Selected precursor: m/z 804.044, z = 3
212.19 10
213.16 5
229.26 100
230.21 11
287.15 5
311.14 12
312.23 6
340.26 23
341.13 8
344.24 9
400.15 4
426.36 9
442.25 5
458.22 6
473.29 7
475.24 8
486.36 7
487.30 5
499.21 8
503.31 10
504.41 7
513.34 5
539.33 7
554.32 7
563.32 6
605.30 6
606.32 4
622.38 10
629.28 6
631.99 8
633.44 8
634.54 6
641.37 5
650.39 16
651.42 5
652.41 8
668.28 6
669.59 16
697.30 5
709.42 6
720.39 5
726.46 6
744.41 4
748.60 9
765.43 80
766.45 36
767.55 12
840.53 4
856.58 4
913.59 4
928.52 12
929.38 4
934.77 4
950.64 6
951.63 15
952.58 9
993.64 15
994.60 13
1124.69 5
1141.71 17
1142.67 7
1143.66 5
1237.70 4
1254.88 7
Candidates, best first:
1. INGLDGVGEGNDLYPGGQYFDPL (0.90)
PTMs: none; Calculated mass: 2409.1125 Da; Bonds covered: 8 of 22; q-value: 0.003; From protein: Chlorophyll a-b binding protein 3, chloroplastic (LHCB3, Q9S7M0); Residues: 175-197; Precursor neutral mass: 2409.110 Da; Specificity: one end was not made by the enzyme
Interpreted peaks: y(2) = 229.26, y(3) = 344.24, y(4)-H2O = 473.29, b(5) = 513.34, b(7)-NH3 = 652.41, b(7) = 669.59, b(8) = 726.46, y(6)-NH3 = 765.43, y(6)-NH3 13C = 766.45, b(19)-H2O^2 = 951.63, y(9) = 993.64, b(12) = 1141.71, b(12) 13C = 1142.67, b(13) = 1254.88

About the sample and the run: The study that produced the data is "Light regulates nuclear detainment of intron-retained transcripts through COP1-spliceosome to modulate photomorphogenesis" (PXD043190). The sample comes from Arabidopsis thaliana. Sample details: genotype: DCS4 overexpression (Flag tag); treatment: immunoprecipitation bait DCS4 (Flag tag). The proteins underwent trypsin digestion. Instrument used: Orbitrap Fusion. Fragmentation used: HCD. Fragment tolerance: 0.5 m/z.